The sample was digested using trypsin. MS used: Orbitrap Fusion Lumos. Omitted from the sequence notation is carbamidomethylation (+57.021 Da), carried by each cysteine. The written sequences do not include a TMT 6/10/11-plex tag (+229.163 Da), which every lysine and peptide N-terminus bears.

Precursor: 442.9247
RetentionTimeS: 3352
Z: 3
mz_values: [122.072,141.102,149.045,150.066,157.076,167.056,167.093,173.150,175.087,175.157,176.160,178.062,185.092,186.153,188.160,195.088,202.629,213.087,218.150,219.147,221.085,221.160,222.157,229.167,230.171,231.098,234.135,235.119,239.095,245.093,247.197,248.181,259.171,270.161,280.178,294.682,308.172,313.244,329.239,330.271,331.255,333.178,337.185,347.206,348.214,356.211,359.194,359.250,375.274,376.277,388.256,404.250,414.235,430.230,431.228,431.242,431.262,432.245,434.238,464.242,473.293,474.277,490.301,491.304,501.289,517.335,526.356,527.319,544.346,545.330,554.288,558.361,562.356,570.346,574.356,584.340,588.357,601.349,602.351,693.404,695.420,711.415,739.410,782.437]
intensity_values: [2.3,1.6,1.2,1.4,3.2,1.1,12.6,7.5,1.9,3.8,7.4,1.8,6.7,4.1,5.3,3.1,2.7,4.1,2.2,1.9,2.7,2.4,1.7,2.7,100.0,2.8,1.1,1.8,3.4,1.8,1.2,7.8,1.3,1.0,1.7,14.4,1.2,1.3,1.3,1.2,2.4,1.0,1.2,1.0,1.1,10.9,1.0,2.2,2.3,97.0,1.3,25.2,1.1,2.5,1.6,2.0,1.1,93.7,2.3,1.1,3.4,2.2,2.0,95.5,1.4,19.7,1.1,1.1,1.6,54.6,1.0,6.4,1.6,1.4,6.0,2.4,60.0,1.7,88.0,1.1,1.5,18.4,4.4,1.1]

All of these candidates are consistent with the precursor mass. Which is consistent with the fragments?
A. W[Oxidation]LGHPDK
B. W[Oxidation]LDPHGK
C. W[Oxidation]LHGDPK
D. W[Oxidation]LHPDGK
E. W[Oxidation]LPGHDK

Pick A, W[Oxidation]LGHPDK.

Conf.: 0.90
Peaks accounted for:
ion	m/z
y1	376.277
y2	491.304
y3	588.357
y3++	294.682
y5	782.437
b1	432.245
b2	545.330
b3	602.351
b4	739.410
y1-NH3	359.250
y2-H2O	473.293
y2-NH3	474.277
y3-H2O	570.346
b2-H2O	527.319
b3-H2O	584.340
a1	404.250
a2	517.335
a3	574.356
a4	711.415
internal GH-CO	167.093
internal PD-CO	185.092
internal GH	195.088
internal PD	213.087
internal HP	235.119
internal LGH	308.172
tag ion	230.171